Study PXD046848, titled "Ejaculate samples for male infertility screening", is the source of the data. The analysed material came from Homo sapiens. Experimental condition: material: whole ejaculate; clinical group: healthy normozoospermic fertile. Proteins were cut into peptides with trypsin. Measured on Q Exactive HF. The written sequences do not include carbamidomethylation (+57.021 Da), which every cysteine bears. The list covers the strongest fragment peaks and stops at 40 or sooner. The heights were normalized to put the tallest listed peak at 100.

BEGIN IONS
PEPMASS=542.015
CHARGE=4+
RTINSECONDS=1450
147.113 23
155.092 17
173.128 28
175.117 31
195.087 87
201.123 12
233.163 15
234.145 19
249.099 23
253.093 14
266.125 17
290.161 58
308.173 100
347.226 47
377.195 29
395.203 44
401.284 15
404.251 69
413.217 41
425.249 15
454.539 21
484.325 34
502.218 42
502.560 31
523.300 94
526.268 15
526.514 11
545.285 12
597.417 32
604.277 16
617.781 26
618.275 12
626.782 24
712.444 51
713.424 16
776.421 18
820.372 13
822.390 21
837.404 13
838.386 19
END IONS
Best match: HQSLRPDEDSSHDLM[Oxidation]LLR (probable)
Molecular formula: C89H145N29O32S
Monoisotopic mass: 2164.0331 Da
Share of listed intensity explained: 20%
Cleavages seen: 6 of 17
Source protein: Kallikrein-2 (KLK2, P20151)
Location: 108-125
Precursor neutral mass: 2164.031 Da
Stretches of unproven order: H1-Q2, S3-S11, L14-M15
Fragment assignments: 175.117 (y1), 249.099 (b2-NH3), 266.125 (b2), 401.284 (y3), 484.325 (y4-CH4SO), 502.218 (b13^3), 617.781 (b11-H2O^2), 618.275 (b11-NH3^2), 626.782 (b11^2), 776.421 (y6)